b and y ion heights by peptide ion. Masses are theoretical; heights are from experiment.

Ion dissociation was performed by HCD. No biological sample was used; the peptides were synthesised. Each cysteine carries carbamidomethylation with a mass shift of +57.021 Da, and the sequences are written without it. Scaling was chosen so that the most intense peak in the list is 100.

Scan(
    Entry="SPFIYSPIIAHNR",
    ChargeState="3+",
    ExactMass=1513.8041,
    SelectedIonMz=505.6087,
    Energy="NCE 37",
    mz=[175.119,185.092,213.614,249.133,289.162,305.675,332.160,362.217,410.743,426.221,445.245,454.259,497.258,535.791,592.333,608.308,610.342,695.340,723.426,792.393,820.479,905.477,907.511,1070.574],
    abundance=[13.7,35.3,8.6,6.3,11.8,7.2,30.4,4.0,33.5,33.4,11.5,12.0,80.8,1.9,1.4,11.8,100.0,7.0,19.8,1.1,48.9,0.7,24.7,19.7],
    annotation=["y1+","b2+","y3++","y4++","y2+","y5++","b3+","y6++","y7++","y3+","b4+","y8++","y4+","y9++","y10++","b5+","y5+","b6+","y6+","b7+","y7+","b8+","y8+","y9+"]
)

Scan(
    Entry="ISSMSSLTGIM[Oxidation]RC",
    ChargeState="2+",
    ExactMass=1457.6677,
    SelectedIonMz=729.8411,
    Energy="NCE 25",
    mz=[179.048,201.123,288.155,335.150,419.196,482.185,506.228,520.747,586.267,593.260,595.269,629.783,640.820,652.291,673.299,753.338,864.413,866.422,953.454,977.497,1040.486,1124.533,1171.527,1258.559,1280.634,1345.591],
    abundance=[5.9,20.9,20.2,17.9,7.8,29.4,7.7,7.9,5.9,8.8,12.1,10.4,3.9,81.8,12.1,100.0,4.5,37.6,48.6,8.5,84.5,8.3,11.3,17.9,3.3,16.2],
    annotation=["y1+","b2+","b3+","y2+","b4+","y3+","b5+","y9++","y10++","b6+","y4+","y11++","b12++","y5+","y12++","y6+","b9+","y7+","y8+","b10+","y9+","b11+","y10+","y11+","b12+","y12+"]
)

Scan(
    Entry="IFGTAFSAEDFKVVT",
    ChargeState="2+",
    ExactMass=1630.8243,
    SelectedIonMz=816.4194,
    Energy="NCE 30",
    mz=[120.066,219.134,261.160,318.181,419.229,446.297,490.266,498.256,571.790,593.366,637.334,686.343,707.356,708.393,724.366,795.404,837.435,908.472,924.446,995.504,1039.473,1142.573,1186.542,1213.610,1314.636,1314.658,1371.679,1413.705,1518.747],
    abundance=[11.0,29.5,100.0,43.2,17.8,31.7,28.8,1.4,1.5,15.5,11.5,2.2,7.6,10.7,1.7,3.2,8.3,8.9,34.0,46.4,9.4,22.4,6.1,12.8,8.0,8.0,21.9,12.2,2.3],
    annotation=["y1+","y2+","b2+","b3+","b4+","y4+","b5+","y9++","y10++","y5+","b6+","y13++","b13++","y6+","b7+","b8+","y7+","y8+","b9+","y9+","b10+","y10+","b11+","y11+","b12+","y12+","y13+","b13+","y14+"]
)

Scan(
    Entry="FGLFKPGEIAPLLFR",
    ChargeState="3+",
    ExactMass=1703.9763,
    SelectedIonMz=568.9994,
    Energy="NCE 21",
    mz=[175.119,205.097,274.681,318.181,322.187,323.208,358.726,415.268,435.271,438.734,465.250,495.276,530.795,548.355,556.827,579.321,593.345,620.874,635.863,645.408,690.397,692.405,694.408,716.445,747.419,750.951,779.461,829.529,876.461,989.545,1060.583,1112.646],
    abundance=[0.5,13.7,0.2,9.9,2.8,78.7,17.2,1.2,6.3,5.0,6.6,20.6,19.0,5.5,3.6,1.9,6.3,5.2,1.2,100.0,0.3,0.3,22.3,12.5,0.2,18.8,25.1,1.5,14.8,12.1,15.6,2.7],
    annotation=["y1+","b2+","y4++","b3+","y2+","y5++","y6++","y7++","y3+","b8++","b4+","b9++","b10++","y4+","y10++","b11++","b5+","y11++","b12++","y5+","b6+","b13++","y12++","y6+","b7+","y13++","y14++","y7+","b8+","b9+","b10+","y10+"]
)

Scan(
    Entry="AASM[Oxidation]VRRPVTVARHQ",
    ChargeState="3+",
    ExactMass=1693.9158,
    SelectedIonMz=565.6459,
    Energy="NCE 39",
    mz=[143.081,147.076,230.114,284.135,305.675,356.198,511.274,532.310,610.342,706.401,711.390,810.458,907.511],
    abundance=[90.5,100.0,21.9,70.1,12.3,6.6,55.2,25.1,48.6,12.1,67.9,9.2,88.7],
    annotation=["b2+","y1+","b3+","y2+","y5++","y6++","y4+","y9++","y5+","b13++","y6+","y7+","y8+"]
)

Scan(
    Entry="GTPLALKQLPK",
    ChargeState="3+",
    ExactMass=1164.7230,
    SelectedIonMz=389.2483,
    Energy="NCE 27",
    mz=[147.113,159.076,243.158,244.166,307.205,357.250,363.747,399.266,455.808,485.308,504.334,510.316,554.858,613.403,726.487,797.524,910.608],
    abundance=[6.9,27.7,1.3,26.8,0.9,5.7,3.1,15.0,24.0,7.4,100.0,0.3,0.3,10.0,9.5,31.1,7.2],
    annotation=["y1+","b2+","y4++","y2+","y5++","y3+","y6++","y7++","y8++","y4+","y9++","b10++","y10++","y5+","y6+","y7+","y8+"]
)

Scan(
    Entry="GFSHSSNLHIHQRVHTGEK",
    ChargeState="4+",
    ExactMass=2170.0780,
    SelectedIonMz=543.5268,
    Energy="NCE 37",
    mz=[147.113,205.097,333.177,434.225,484.223,546.289,581.640,602.831,609.294,627.326,670.352,671.360,784.924,828.440,830.379,871.956,954.512,1091.570],
    abundance=[100.0,32.8,26.4,66.6,32.2,78.6,36.6,40.4,34.6,27.0,27.7,52.5,44.9,46.5,30.7,50.5,28.4,37.5],
    annotation=["y1+","b2+","y3+","y4+","b9++","y9++","y15+++","y10++","b11++","y16+++","y6+","y11++","y13++","y14++","b8+","y15++","y8+","y9+"]
)

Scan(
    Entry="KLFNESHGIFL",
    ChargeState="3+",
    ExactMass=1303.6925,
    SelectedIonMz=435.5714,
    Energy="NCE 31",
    mz=[132.102,242.186,279.170,428.719,457.230,513.772,632.340,719.372,913.453,1026.537],
    abundance=[41.9,5.2,6.5,39.1,100.0,8.8,3.1,10.7,14.0,3.6],
    annotation=["y1+","b2+","y2+","b7++","b8++","b9++","b5+","b6+","b8+","b9+"]
)

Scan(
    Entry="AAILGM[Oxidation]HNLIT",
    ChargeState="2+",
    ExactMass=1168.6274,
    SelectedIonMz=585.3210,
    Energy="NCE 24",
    mz=[120.066,143.081,233.150,256.166,369.250,412.708,426.271,457.742,469.250,514.284,525.792,549.802,573.307,597.336,710.365,744.371,801.392,824.408,914.476,937.492,1027.560,1050.576],
    abundance=[12.7,5.9,18.4,36.2,11.8,14.7,1.3,3.1,100.0,7.1,16.5,0.8,1.0,2.2,1.2,1.8,20.0,14.7,17.9,86.9,3.1,11.7],
    annotation=["y1+","b2+","y2+","b3+","b4+","b8++","b5+","y8++","b9++","y9++","b10++","y10++","b6+","y5+","b7+","y6+","y7+","b8+","y8+","b9+","y9+","b10+"]
)

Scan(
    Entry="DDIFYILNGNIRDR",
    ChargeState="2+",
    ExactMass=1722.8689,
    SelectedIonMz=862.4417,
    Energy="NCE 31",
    mz=[175.119,231.061,290.146,344.145,422.723,446.247,479.265,491.214,535.807,617.339,654.277,673.374,690.873,730.395,747.415,767.361,804.928,844.438,880.445,957.522,1070.607,1233.670,1380.738,1434.738,1549.765],
    abundance=[25.7,2.2,4.0,21.3,1.1,0.5,2.3,15.9,2.9,6.9,13.7,0.4,11.0,4.8,100.0,6.7,54.6,6.0,1.9,6.5,3.4,3.2,0.5,2.5,11.5],
    annotation=["y1+","b2+","y2+","b3+","y7++","y3+","y8++","b4+","y9++","y10++","b5+","y5+","y11++","y6+","y12++","b6+","y13++","y7+","b7+","y8+","y9+","y10+","y11+","b12+","b13+"]
)

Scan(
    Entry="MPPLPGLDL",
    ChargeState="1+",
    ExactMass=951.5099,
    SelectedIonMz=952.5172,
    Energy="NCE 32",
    mz=[229.101,247.129,326.153,439.237,514.287,706.396,724.424,821.477],
    abundance=[8.5,4.2,37.8,18.6,100.0,5.8,7.1,43.5],
    annotation=["b2+","y2+","b3+","b4+","y5+","b7+","y7+","y8+"]
)

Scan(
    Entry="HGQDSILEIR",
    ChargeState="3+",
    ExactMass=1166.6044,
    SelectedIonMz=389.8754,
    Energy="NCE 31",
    mz=[175.119,195.088,265.668,288.203,323.146,417.246,438.173,525.205,530.330,638.289,643.414],
    abundance=[51.6,17.8,5.0,69.2,10.7,47.8,29.6,41.6,100.0,7.7,8.8],
    annotation=["y1+","b2+","y4++","y2+","b3+","y3+","b4+","b5+","y4+","b6+","y5+"]
)

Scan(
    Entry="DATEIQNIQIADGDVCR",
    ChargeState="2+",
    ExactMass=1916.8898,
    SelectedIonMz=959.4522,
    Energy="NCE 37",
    mz=[175.119,187.071,288.119,335.150,417.162,434.218,530.246,549.245,606.266,658.304,721.293,772.347,792.331,885.431,905.415,1033.473,1126.574,1146.557,1260.600,1388.659,1501.743,1630.785],
    abundance=[20.9,21.9,22.0,11.7,22.1,62.6,7.8,3.0,100.0,2.4,19.2,2.9,46.4,3.8,32.3,39.8,1.0,22.2,24.2,19.1,6.3,1.3],
    annotation=["y1+","b2+","b3+","y2+","b4+","y3+","b5+","y4+","y5+","b6+","y6+","b7+","y7+","b8+","y8+","y9+","b10+","y10+","y11+","y12+","y13+","y14+"]
)

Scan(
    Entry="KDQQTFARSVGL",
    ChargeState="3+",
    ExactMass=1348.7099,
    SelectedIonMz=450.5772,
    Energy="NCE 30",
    mz=[132.102,189.123,244.129,301.151,372.188,375.219,375.224,488.254,500.246,531.325,531.770,553.801,581.304,601.294,602.362,609.815,749.430,850.478],
    abundance=[90.0,44.1,10.0,12.2,8.7,5.3,5.3,3.8,12.9,15.2,16.5,5.1,22.3,55.7,100.0,51.9,50.9,7.7],
    annotation=["y1+","y2+","b2+","b5++","b3+","y7++","y4+","b8++","b4+","y5+","b9++","y10++","b10++","b5+","y6+","b11++","y7+","y8+"]
)